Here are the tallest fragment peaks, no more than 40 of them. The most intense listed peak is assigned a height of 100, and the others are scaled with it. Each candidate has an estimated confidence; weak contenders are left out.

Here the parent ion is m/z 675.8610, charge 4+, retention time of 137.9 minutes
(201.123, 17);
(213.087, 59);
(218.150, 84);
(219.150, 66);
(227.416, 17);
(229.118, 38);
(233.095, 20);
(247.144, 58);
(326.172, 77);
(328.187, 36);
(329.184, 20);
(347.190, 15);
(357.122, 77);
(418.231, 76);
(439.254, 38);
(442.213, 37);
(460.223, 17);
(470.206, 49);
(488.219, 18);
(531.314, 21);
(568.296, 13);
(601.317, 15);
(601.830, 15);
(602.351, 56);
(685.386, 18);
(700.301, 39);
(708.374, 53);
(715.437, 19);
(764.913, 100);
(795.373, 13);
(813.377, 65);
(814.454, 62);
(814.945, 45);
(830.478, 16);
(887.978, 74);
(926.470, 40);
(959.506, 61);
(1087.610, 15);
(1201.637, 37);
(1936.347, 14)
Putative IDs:
- EMGGLPDLLFVIDVNKEDLAIAEAK (99%)
PTMs: none | Molecular formula: C121H198N28O39S | Intensity explained: 90% | Backbone bonds with an ion: 17 of 24 | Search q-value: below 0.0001 | Source protein: Small ribosomal subunit protein uS2 (rpsB, A1B8E9) | Protein positions: 156-180 | Residues whose order the peaks leave open: E1-L5, P6-D7, D13-V14, A24-K25
Labelled peaks:
(201.123, 17) "y2-17";
(213.087, 59) "int PD";
(218.150, 84) "y2";
(219.150, 66) "int FV-28";
(227.416, 17) "?";
(229.118, 38) "int DL";
(233.095, 20) "a2";
(247.144, 58) "int FV";
(326.172, 77) "int LPD";
(328.187, 36) "int VID";
(329.184, 20) "y3-18";
(347.190, 15) "y3";
(357.122, 77) "b4-18";
(418.231, 76) "y4";
(439.254, 38) "int LPDL";
(442.213, 37) "?";
(460.223, 17) "a5";
(470.206, 49) "b5-18";
(488.219, 18) "b5";
(531.314, 21) "y5";
(568.296, 13) "?";
(601.317, 15) "y11^2";
(601.830, 15) "?";
(602.351, 56) "y6";
(685.386, 18) "?";
(700.301, 39) "b7";
(708.374, 53) "y13^2";
(715.437, 19) "y7";
(764.913, 100) "y14^2";
(795.373, 13) "b8-18";
(813.377, 65) "b8";
(814.454, 62) "y15^2";
(814.945, 45) "?";
(830.478, 16) "y8";
(887.978, 74) "y16^2";
(926.470, 40) "b9";
(959.506, 61) "y9";
(1087.610, 15) "y10";
(1201.637, 37) "y11";
(1936.347, 14) "?"

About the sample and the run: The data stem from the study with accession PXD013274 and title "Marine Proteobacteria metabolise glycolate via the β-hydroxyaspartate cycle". The sample analysed here came from Paracoccus denitrificans PD1222. Recorded for this sample: strain: PD1222; material: cells; time: mid-exponential phase; extract: SDS lysate, tryptic peptides (SP3). Protein cleavage by trypsin. Acquisition was done on Q Exactive.